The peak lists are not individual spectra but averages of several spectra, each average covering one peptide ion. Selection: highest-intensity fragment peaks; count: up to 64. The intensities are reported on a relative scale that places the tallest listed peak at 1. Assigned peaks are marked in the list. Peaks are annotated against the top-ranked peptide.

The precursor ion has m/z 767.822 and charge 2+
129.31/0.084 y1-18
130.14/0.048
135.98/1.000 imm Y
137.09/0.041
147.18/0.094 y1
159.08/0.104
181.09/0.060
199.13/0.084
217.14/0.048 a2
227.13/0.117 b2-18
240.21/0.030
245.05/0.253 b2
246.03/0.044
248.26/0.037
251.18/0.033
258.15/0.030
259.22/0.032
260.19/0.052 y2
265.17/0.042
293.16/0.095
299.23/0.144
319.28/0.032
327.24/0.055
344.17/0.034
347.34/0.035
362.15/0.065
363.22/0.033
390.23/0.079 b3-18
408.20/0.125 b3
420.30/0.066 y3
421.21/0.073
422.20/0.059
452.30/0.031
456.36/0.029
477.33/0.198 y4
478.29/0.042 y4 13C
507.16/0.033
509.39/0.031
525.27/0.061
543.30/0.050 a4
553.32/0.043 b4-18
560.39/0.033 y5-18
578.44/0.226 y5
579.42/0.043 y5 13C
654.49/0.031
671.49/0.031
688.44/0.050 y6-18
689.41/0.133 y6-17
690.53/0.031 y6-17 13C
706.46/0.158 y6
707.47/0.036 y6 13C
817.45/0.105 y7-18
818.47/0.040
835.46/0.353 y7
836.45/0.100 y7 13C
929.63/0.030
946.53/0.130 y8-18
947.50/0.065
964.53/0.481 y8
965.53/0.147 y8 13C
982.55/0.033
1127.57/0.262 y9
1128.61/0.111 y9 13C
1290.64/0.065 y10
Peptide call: EDYYEEQTGC[Carbamidomethyl]IK
Match probability: 99%
PTMs: carbamidomethylation on C10 | Chemical formula: C65H95N15O26S | Theoretical neutral mass: 1533.6293 Da | Share of listed intensity explained: 74% | Bond coverage: 10 of 11

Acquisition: Taxonomy: Zea mays. The method of fragmentation was HCD. Fragment tolerance: 0.5 m/z.